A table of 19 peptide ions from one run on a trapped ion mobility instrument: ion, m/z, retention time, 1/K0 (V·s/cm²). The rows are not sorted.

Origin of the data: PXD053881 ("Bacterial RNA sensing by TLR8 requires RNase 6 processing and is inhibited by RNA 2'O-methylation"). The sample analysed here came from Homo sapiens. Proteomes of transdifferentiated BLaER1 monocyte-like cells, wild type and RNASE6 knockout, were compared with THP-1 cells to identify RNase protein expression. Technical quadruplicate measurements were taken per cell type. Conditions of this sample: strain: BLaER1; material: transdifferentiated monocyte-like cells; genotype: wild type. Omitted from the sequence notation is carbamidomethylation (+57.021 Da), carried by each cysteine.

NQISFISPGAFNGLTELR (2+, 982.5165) RT 85.4 min; 1/K0 = 1.165
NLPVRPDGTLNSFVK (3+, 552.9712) RT 56.4 min; 1/K0 = 0.814
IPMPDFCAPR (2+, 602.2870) RT 60.6 min; 1/K0 = 0.896
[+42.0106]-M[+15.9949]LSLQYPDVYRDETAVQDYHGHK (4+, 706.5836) RT 65.2 min; 1/K0 = 0.906
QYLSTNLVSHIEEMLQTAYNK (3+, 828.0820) RT 90.5 min; 1/K0 = 0.972
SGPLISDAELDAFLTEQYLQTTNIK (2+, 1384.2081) RT 91.7 min; 1/K0 = 1.396
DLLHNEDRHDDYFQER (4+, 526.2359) RT 35.0 min; 1/K0 = 0.776
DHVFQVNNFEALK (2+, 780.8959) RT 58.8 min; 1/K0 = 1.011
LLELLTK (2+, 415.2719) RT 55.4 min; 1/K0 = 0.772
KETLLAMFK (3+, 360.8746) RT 54.0 min; 1/K0 = 0.713
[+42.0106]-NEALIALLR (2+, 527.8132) RT 85.6 min; 1/K0 = 0.869
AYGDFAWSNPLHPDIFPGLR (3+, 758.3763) RT 85.6 min; 1/K0 = 0.939
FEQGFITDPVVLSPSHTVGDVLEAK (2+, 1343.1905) RT 82.5 min; 1/K0 = 1.365
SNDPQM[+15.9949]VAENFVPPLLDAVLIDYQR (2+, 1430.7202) RT 95.2 min; 1/K0 = 1.425
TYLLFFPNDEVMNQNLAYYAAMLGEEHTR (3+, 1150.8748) RT 92.9 min; 1/K0 = 1.215
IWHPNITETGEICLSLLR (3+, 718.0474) RT 81.1 min; 1/K0 = 0.922
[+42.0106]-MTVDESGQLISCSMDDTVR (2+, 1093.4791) RT 74.1 min; 1/K0 = 1.201
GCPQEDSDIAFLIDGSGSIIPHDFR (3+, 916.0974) RT 87.2 min; 1/K0 = 0.995
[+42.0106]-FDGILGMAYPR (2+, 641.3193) RT 88.3 min; 1/K0 = 0.986